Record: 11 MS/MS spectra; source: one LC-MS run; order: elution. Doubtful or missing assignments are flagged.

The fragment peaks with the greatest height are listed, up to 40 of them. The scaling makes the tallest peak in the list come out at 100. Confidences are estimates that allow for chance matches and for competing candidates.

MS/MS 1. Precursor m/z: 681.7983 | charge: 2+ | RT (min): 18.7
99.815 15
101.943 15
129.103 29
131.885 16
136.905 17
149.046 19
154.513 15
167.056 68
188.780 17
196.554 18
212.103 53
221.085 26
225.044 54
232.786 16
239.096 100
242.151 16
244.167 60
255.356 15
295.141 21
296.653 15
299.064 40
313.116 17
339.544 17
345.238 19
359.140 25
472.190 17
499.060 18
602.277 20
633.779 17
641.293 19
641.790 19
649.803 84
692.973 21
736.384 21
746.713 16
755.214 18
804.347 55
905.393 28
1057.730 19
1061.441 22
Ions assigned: none made
Best candidate: unassigned

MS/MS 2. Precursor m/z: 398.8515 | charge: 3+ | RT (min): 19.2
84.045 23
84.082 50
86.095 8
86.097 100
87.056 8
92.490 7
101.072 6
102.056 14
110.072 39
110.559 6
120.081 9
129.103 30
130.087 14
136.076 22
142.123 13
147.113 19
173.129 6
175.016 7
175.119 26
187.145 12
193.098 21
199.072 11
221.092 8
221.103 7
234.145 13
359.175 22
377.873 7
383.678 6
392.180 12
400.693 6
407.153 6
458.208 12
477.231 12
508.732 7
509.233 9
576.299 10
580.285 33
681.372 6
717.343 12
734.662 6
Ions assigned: none made
Best candidate: unidentified

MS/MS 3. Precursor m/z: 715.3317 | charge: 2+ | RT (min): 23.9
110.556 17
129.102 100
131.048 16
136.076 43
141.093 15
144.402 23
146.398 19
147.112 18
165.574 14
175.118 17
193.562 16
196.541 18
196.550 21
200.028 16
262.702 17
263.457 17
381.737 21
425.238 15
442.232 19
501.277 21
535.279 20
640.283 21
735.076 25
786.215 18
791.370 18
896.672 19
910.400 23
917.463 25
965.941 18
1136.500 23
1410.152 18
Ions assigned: none made
Best candidate: not identified

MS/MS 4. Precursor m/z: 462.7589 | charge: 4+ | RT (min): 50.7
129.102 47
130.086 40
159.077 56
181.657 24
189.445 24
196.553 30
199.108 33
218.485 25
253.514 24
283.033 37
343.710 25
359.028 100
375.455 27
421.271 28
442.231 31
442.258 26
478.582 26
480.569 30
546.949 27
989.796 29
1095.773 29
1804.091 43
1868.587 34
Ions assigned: none made
Best candidate: unassigned

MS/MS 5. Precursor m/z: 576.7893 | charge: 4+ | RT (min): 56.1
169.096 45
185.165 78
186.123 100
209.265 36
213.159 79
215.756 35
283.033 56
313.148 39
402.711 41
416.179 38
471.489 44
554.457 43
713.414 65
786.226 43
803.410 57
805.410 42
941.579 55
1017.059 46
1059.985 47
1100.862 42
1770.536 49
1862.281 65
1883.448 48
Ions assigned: none made
Best candidate: no reliable match

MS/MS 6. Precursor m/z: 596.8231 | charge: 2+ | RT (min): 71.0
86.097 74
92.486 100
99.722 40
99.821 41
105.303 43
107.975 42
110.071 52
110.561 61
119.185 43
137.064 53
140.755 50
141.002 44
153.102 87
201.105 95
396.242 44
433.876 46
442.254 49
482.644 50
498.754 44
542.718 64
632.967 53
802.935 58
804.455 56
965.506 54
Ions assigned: none made
Best candidate: none found

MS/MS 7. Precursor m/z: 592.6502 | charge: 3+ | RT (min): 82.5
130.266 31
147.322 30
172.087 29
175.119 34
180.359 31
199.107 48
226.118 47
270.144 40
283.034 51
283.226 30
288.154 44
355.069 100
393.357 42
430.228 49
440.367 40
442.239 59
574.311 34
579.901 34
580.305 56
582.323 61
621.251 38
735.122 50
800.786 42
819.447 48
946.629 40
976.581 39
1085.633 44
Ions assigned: none made
Best candidate: none found

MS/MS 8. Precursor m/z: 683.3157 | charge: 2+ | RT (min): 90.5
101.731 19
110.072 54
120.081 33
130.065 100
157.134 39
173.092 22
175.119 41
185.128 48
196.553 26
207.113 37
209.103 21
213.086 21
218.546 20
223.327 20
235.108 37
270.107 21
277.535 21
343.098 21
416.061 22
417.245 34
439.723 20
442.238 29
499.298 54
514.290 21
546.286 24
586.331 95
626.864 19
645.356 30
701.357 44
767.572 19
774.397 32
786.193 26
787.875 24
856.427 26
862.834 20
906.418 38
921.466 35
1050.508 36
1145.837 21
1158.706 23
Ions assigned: none made
Best candidate: no reliable match

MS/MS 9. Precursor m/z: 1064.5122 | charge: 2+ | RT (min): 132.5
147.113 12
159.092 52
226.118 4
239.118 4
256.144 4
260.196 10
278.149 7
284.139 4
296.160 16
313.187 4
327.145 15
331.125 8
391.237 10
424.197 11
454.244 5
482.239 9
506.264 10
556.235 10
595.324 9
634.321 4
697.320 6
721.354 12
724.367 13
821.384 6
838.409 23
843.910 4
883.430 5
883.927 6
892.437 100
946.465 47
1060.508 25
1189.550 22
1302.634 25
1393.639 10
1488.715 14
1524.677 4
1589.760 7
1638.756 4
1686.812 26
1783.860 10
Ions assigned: none made
Best candidate: no reliable match

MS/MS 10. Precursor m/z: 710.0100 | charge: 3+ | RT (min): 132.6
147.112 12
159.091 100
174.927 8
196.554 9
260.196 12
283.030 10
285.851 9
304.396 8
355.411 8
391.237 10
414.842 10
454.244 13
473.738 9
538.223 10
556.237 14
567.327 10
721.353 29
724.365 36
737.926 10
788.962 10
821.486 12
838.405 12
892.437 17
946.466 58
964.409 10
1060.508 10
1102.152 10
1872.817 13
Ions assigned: none made
Best candidate: unknown

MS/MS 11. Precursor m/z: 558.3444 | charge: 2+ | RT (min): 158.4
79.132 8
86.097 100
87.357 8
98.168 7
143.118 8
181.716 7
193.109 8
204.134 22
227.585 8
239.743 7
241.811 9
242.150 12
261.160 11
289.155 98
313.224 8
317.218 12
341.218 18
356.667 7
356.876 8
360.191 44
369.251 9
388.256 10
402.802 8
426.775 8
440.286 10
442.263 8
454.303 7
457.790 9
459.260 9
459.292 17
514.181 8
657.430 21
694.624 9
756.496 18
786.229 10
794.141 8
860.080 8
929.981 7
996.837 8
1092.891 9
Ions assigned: none made
Best candidate: no peptide assigned

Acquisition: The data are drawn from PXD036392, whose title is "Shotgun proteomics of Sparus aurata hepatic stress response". The sample is from Sparus aurata. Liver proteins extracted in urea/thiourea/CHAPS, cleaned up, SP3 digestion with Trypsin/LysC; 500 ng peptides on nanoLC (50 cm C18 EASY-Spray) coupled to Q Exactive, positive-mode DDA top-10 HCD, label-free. Protein digestion was performed with trypsin. Instrument used: Q Exactive.